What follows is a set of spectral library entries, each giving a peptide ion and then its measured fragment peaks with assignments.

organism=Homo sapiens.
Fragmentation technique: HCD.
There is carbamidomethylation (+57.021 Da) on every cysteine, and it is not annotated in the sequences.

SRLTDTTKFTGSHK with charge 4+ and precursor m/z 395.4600
> 110.072  336 imm(H)
> 116.022  53
> 120.081  605 imm(F)
> 120.087  43
> 129.102  999 y1-H2O+
> 130.086  162 y1-NH3+
> 138.066  58
> 147.076  58
> 147.112  292 y1+
> 157.133  311
> 171.626  56
> 175.071  83
> 189.086  69
> 199.070  87
> 206.636  195
> 208.952  68
> 212.749  63
> 215.641  368
> 227.113  686 b2-NH3+
> 230.148  166 internal TK
> 232.139  426
> 244.139  716 b2+
> 249.121  76 internal FT
> 266.160  77 y2-H2O+
> 267.028  74
> 267.283  82
> 284.169  135 y2+
> 286.381  77
> 305.987  132
> 329.228  185 a3+
> 336.181  115 y9+++
> 347.166  194
> 357.222  435 b3+
> 371.200  115 y3+
> 372.208  81
> 378.052  85
> 382.677  72
> 386.455  147
> 386.703  157
> 391.207  199 precursor-NH3++++
> 393.714  97 y7-H2O++
> 412.740  106
> 428.223  355 y4+
> 440.261  312 b4-H2O+
> 444.232  138 y8-H2O++
> 453.241  176 y8++
> 454.149  92
> 458.271  155 b4+
> 460.247  370
> 498.271  85
> 503.770  155 y9++
> 517.273  101 b9-NH3++
> 519.663  92
> 529.272  378 y5+
> 543.265  93
> 560.311  120
> 561.282  162 y10++
> 573.298  753 b5+
> 574.312  129
> 608.821  154
> 658.329  130 y6-H2O+
> 659.321  90 y6-NH3+
> 676.337  660 y6+
> 706.847  127
Conf.: 99%

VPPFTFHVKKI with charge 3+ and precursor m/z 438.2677
> 110.073  138 imm(H)
> 120.082  266 imm(F)
> 126.056  63
> 129.104  435
> 130.088  122
> 136.077  38
> 147.114  208
> 169.135  478 a2+
> 175.121  62
> 195.114  32 internal PP
> 197.130  232 b2+
> 201.125  47
> 214.157  21
> 217.136  529 internal PF-CO
> 221.130  21 internal FT-CO
> 228.173  20 internal VK
> 237.137  65 internal HV
> 242.188  78 y2-H2O+
> 244.168  46
> 245.130  247 internal PF
> 249.126  20 internal FT
> 260.199  181 y2+
> 285.137  39 internal FH
> 312.717  39 y5++
> 316.695  63
> 346.179  119 internal PFT
> 360.157  35
> 364.185  65
> 365.232  46 internal HVK
> 366.890  21
> 367.224  36
> 370.284  40 y3-H2O+
> 372.892  95 y9+++
> 384.206  43 internal FHV
> 386.184  102 internal TFH
> 388.296  146 y3+
> 399.242  200
> 401.291  50
> 405.245  647 y10+++
> 428.262  39 y7-NH3++
> 429.243  55
> 443.234  47 internal PPFT
> 476.777  45
> 477.767  69
> 485.256  77 internal TFHV
> 485.783  65
> 486.772  42
> 487.364  160 y4+
> 494.788  45
> 501.305  66 y8-H2O++
> 506.273  92
> 510.311  173 y8++
> 512.316  40
> 525.305  56
> 530.335  147
> 533.258  48 internal FTFH
> 534.315  69
> 540.825  19
> 541.324  21
> 543.319  72
> 549.831  268 y9-H2O++
> 558.837  999 y9++
> 567.317  21
> 584.345  19
> 590.304  71 internal PPFTF
> 598.360  35 y10-H2O++
> 601.378  47
> 602.315  45
> 607.363  266 y10++
> 613.355  43
> 624.425  165 y5+
> 625.414  45
> 630.299  94
> 631.369  88
> 632.305  20
> 633.390  38
> 648.319  20
> 653.347  60
> 701.381  37
> 708.427  42
> 711.367  22
> 713.388  47
> 726.436  73
> 727.351  73
> 728.364  49
> 729.375  152 internal PFTFHV
> 730.389  40
> 760.421  40
> 771.498  125 y6+
> 778.432  72
> 826.433  40 b7+
> 855.505  40
> 857.471  75
> 872.542  413 y7+
> 952.548  49
> 954.540  35
> 970.565  71
> 988.565  33
> 1019.614  211 y8+
> 1116.660  44 y9+
Conf.: 99%

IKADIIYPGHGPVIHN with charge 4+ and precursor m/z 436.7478
> 110.072  870 imm(H)
> 119.050  78
> 120.082  32
> 127.051  93 y2-NH3++
> 129.103  256
> 130.087  36
> 133.062  33 y1+
> 136.077  999 imm(Y)
> 138.067  26
> 145.062  30
> 147.114  88
> 155.083  35 internal PG
> 156.077  44
> 167.020  72
> 167.094  29 internal GH-CO
> 173.057  72
> 175.120  39
> 183.114  24
> 195.089  131 internal GH
> 201.124  90
> 202.109  28
> 206.032  87
> 225.099  82
> 228.135  25
> 233.130  25 y4-NH3++
> 242.188  38 b2+
> 249.161  35
> 251.152  93 internal IH
> 252.111  113 y2-H2O+
> 253.095  281 y2-NH3+
> 254.151  84 internal GPV
> 270.120  313 y2+
> 270.183  28
> 280.105  87
> 288.085  28
> 291.208  25
> 292.142  103 internal PGH
> 297.159  25
> 300.157  124 internal ADI
> 309.834  33 y9+++
> 313.224  32 b3+
> 313.717  30
> 315.168  42 internal KAD
> 323.147  30
> 329.194  76
> 343.164  70
> 349.164  90 internal PGHG
> 351.220  34
> 383.207  71 y3+
> 384.722  30
> 387.208  203 y7++
> 398.221  133
> 398.703  37
> 407.223  80
> 410.243  28 b4-H2O+
> 413.242  38 internal ADII
> 415.719  86 y8++
> 428.253  256 b4+
> 452.156  39
> 454.171  352
> 455.147  151
> 455.240  39
> 455.741  124
> 456.248  310
> 464.246  590 y9++
> 476.303  27
> 478.173  37
> 479.753  42
> 496.318  117
> 504.295  176
> 513.344  141 a5+
> 527.274  31
> 537.264  40 y10-NH3++
> 541.339  400 b5+
> 545.288  74 internal PGHGPV
> 545.780  248 y10++
> 555.198  32
> 558.359  27
> 561.314  27
> 567.254  68
> 568.237  91
> 569.330  44
> 579.331  95 y5+
> 587.877  131
> 588.382  133
> 619.323  34 y6-NH3+
> 636.349  204 y6+
> 640.361  87
> 644.424  32
> 654.423  221 b6+
> 658.370  182
> 660.367  26
> 683.255  28
> 739.302  35
> 740.290  110
> 742.281  27
> 821.435  105
> 830.436  80 y8+
> 1281.198  26
> 1708.781  32
Conf.: 99%

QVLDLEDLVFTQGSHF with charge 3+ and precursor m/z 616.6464
> 133.043  165
> 166.087  247 y1+
> 183.114  248
> 200.140  247 a2+
> 201.124  267 internal LD-CO
> 221.129  156
> 229.075  118
> 229.119  660 internal LD
> 243.135  176 internal LE
> 264.105  112
> 303.146  940 y2+
> 326.172  123
> 328.189  179 internal VLD
> 357.174  146
> 358.161  223 internal DLE
> 364.171  167
> 372.225  124
> 390.174  161 y3+
> 438.237  266 b4-H2O+
> 439.219  276 b4-NH3+
> 447.201  499 y4+
> 456.252  165 b4+
> 470.844  150
> 473.191  144 internal DLED
> 557.249  152 y5-H2O+
> 558.235  295 y5-NH3+
> 586.279  552
> 658.295  208 y6-H2O+
> 676.307  753 y6+
> 680.365  190 b6-H2O+
> 686.297  151
> 795.387  257 b7-H2O+
> 805.360  258 y7-H2O+
> 813.392  686 b7+
> 823.372  999 y7+
> 1661.539  197
Conf.: 99%